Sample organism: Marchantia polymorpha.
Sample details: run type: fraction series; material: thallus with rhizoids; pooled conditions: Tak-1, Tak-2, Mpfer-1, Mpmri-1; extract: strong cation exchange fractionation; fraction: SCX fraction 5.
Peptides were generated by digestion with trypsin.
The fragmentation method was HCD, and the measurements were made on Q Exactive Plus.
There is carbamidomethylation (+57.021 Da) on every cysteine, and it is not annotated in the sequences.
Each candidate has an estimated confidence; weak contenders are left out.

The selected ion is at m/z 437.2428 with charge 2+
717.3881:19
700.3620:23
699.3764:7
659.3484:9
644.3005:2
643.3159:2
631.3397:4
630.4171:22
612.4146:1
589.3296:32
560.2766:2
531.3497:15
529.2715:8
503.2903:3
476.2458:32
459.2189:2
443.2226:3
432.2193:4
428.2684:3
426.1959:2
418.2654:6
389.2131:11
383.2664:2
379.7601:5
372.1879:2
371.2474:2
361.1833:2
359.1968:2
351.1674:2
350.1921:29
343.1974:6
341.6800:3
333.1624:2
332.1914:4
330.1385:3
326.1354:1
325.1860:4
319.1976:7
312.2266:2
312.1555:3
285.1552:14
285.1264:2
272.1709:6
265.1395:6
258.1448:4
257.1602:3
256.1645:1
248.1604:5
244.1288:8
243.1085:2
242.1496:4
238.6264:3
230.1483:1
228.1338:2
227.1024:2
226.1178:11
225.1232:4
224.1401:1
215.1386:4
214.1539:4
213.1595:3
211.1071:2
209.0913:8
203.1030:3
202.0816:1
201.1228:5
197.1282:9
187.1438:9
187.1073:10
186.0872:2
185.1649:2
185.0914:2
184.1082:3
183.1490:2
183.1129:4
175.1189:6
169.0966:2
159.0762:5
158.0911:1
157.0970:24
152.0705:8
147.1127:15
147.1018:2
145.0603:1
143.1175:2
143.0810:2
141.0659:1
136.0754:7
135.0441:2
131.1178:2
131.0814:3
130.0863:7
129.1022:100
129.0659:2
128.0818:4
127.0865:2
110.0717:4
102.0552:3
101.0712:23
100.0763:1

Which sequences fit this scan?
GVQLSGGQK
Conf.: 0.99

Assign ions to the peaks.
101.0712 immonium Q, 129.1022 a2, 130.0863 y1-17, 145.0603 SG internal, 147.1127 y1, 157.0970 b2, 158.0911 GQ-28 internal, 183.1129 LS-18 internal, 186.0872 GQ internal, 201.1228 LS internal, 202.0816 SGG internal, 214.1539 QL-28 internal, 228.1338 VQ internal, 238.6264 y5^2, 242.1496 QL internal, 243.1085 GGQ internal, 257.1602 a3, 258.1448 y2-17, 285.1552 b3, 330.1385 SGGQ internal, 332.1914 y3, 350.1921 y7-18^2, 359.1968 y7^2, 372.1879 y4-17, 389.2131 y4, 459.2189 y5-17, 476.2458 y5, 589.3296 y6, 699.3764 y7-18, 700.3620 y7-17, 717.3881 y7
Another precursor seems to contribute: DKVIVATK, 2+, precursor 437.27. Ions: 244.1288 b2, 248.1604 y2, 319.1976 y3, 343.1974 b3, 418.2654 y4, 531.3497 y5, 630.4171 y6